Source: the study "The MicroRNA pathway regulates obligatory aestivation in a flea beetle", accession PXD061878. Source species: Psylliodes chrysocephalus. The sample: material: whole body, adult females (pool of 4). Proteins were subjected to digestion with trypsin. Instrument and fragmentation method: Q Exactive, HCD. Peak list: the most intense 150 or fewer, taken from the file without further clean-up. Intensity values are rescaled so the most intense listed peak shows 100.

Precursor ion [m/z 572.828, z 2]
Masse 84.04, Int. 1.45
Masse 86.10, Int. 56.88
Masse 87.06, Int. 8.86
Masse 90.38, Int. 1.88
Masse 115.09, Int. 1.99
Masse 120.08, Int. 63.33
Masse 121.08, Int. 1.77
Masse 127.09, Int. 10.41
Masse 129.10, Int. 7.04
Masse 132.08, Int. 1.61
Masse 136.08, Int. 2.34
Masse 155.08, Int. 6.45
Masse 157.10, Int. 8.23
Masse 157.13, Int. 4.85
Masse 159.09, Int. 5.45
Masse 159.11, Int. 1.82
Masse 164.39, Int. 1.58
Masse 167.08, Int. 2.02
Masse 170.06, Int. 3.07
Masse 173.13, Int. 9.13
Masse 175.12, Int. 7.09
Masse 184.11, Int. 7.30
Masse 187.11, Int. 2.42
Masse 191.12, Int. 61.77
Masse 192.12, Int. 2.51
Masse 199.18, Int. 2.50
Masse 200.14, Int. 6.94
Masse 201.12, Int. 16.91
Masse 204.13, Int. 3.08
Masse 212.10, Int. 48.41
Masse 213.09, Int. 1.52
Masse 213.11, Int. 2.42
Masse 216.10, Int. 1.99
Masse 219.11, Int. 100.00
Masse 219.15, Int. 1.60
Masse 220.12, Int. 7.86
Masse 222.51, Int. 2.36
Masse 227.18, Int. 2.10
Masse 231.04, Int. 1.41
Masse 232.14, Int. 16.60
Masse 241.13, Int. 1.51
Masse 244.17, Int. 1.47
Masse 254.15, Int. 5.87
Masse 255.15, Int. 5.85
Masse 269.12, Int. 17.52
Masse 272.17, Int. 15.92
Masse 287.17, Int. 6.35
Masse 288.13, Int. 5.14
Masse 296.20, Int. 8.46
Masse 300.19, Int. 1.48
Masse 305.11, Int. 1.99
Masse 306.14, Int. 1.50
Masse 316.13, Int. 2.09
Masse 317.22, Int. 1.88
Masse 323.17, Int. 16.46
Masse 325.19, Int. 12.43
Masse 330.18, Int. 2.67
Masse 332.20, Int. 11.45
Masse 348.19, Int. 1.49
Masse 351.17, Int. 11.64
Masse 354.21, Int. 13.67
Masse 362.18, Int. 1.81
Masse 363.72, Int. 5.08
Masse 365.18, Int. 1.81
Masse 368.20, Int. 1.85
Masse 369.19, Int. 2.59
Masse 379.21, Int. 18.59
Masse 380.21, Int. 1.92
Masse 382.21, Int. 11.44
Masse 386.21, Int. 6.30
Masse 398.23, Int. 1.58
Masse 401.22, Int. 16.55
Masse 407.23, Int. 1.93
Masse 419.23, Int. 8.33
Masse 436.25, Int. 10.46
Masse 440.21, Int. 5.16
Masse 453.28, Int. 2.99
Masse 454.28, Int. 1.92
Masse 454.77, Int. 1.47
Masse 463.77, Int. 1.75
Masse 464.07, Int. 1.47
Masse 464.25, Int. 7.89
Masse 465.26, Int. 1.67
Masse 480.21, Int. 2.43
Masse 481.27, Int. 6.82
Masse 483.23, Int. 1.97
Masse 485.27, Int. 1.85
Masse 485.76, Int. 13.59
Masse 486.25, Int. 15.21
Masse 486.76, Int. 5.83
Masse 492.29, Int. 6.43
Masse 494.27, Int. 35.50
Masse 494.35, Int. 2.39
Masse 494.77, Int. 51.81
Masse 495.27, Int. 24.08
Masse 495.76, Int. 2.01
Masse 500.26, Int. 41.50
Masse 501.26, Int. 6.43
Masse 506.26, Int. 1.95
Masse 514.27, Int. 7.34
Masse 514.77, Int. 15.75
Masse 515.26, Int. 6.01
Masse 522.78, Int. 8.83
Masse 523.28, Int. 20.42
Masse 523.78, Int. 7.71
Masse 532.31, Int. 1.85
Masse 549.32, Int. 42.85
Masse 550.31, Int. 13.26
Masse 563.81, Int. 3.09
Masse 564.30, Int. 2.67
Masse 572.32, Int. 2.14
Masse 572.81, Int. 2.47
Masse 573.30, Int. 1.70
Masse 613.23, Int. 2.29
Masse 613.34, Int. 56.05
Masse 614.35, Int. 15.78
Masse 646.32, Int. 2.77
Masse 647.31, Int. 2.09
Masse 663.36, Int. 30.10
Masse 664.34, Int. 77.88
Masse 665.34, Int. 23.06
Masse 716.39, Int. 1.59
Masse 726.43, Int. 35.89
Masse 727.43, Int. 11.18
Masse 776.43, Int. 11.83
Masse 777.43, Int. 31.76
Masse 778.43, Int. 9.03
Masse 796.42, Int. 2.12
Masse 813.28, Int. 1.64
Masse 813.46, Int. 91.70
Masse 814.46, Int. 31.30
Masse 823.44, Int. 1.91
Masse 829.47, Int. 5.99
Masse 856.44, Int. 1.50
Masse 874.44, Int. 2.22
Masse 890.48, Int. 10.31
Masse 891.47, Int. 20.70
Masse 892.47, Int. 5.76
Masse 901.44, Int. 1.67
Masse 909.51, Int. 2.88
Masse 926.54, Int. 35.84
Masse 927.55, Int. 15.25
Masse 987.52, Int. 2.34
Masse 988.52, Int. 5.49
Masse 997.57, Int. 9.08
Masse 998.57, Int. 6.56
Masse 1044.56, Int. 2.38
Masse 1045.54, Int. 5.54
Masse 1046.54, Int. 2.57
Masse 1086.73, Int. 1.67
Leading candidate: FALSLLNNPR
Assignment confidence: firm, 99%
Mods: none
Molecular formula: C52H85N15O14
Intensity explained: 50%
Backbone bonds with an ion: 9 of 9
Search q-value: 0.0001
From protein: Apolipophorin (PSYICH_LOCUS3168, A0A9P0CET2)
Observed mass: 1143.641 Da
Stretches of unproven order: none
Peak labels: 175.12 = y1, 272.17 = y2, 386.21 = y3, 500.26 = y4, 613.34 = y5, 726.43 = y6, 363.72 = y6++, 813.46 = y7, 407.23 = y7++, 926.54 = y8, 463.77 = y8++, 997.57 = y9, 219.11 = b2, 332.20 = b3, 419.23 = b4, 532.31 = b5, 255.15 = y2-NH3, 369.19 = y3-NH3, 483.23 = y4-NH3, 796.42 = y7-NH3, 398.23 = y7-H2O++, 909.51 = y8-NH3, 454.77 = y8-H2O++, 401.22 = b4-H2O, 191.12 = a2, 173.13 = int(LS-CO), 184.11 = int(NP-CO), 199.18 = int(LL-CO), 201.12 = int(LS), 212.10 = int(NP), 227.18 = int(LL), 86.10 = immonium L/I, 87.06 = immonium N, 120.08 = immonium F, 121.08 = immonium F M+1, 192.12 = a2 M+1, 213.11 = int(NP) M+1, 220.12 = b2 M+1, 501.26 = y4 M+1, 614.35 = y5 M+1, 727.43 = y6 M+1, 814.46 = y7 M+1, 927.55 = y8 M+1, 998.57 = y9 M+1